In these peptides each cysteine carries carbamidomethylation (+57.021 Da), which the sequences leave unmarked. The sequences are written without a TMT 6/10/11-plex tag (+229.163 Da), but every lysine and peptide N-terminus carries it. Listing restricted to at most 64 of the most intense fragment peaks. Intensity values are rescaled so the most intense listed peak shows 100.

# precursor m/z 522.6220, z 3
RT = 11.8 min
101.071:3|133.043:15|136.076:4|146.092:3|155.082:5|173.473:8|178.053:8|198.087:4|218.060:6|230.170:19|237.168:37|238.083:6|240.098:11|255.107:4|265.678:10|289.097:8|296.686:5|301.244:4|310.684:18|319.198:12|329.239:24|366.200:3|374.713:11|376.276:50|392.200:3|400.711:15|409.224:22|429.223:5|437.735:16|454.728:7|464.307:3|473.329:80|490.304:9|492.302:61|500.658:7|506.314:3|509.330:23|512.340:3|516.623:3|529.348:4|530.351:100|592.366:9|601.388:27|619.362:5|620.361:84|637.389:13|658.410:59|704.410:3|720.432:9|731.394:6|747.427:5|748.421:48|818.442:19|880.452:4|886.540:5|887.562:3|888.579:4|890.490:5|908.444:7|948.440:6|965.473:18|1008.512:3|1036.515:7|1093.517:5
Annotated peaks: 376.276 [y1 +K], 473.329 [y2 +P], 237.168 [y2 2+], 530.351 [y3 +G], 265.678 [y3 2+], 601.388 [y4 +A], 658.410 [y5 +G], 818.442 [y6 +C], 329.239 [b1 +V], 492.302 [b2 +Y], 620.361 [b3 +Q], 748.421 [b4 +Q], 908.444 [b5 +C], 965.473 [b6 +G], 1036.515 [b7 +A], 512.340 [y3-H2O], 731.394 [b4-NH3], 948.440 [b6-NH3], 301.244 [a1], 464.307 [a2], 592.366 [a3], 880.452 [a5], 1008.512 [a7], 516.623 [prec-H2O 3+], 155.082 [internal GP], 218.060 [internal CG], 289.097 [internal QC], 101.071 [imm Q], 133.043 [imm C(cam)], 136.076 [imm Y], 230.170 [tag ion]
Leading candidate: VYQQCGAGPK
Assignment confidence: 0.99
PTMs: only the fixed ones; Chemical formula: C63[13C]8H114N16[15N]2O19S; Share of listed intensity explained: 73%; Bonds covered: 9 of 9; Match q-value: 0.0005; Organism: Chlamydomonas reinhardtii; Residues the ladder does not order: none

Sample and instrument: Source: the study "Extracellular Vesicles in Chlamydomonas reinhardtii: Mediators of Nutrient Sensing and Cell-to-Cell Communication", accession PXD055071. Source species: Chlamydomonas reinhardtii. Recorded for this sample: material: extracellular vesicles from culture medium. The digest was prepared with trypsin. Instrument: Orbitrap Fusion, HCD.